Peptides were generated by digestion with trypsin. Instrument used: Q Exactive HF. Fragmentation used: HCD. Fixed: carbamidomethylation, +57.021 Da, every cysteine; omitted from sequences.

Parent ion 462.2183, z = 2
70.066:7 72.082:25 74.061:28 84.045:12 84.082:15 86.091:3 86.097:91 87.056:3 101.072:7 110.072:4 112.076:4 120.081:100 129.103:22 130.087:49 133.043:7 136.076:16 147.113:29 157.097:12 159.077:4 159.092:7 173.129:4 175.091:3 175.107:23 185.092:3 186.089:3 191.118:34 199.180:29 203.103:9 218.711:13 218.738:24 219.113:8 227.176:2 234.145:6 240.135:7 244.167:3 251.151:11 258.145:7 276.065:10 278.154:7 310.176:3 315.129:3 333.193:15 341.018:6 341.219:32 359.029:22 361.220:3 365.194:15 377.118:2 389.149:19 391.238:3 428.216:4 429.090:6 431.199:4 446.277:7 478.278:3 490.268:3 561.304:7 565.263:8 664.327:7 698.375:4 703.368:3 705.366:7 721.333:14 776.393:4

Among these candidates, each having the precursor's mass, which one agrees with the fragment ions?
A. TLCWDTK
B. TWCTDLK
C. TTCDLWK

It's C: TTCDLWK.

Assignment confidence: 0.99
Annotation:
74.061 a_1
84.082 Imm-K-NH3
86.097 Imm-L/I
129.103 y_1-H2O
130.087 y_1-NH3
133.043 Imm-C(cam)
147.113 y_1
159.092 Imm-W
175.107 a_2
185.092 b_2-H2O
203.103 b_2
333.193 y_2
389.149 int(CDL)
446.277 y_3
561.304 y_4
721.333 y_5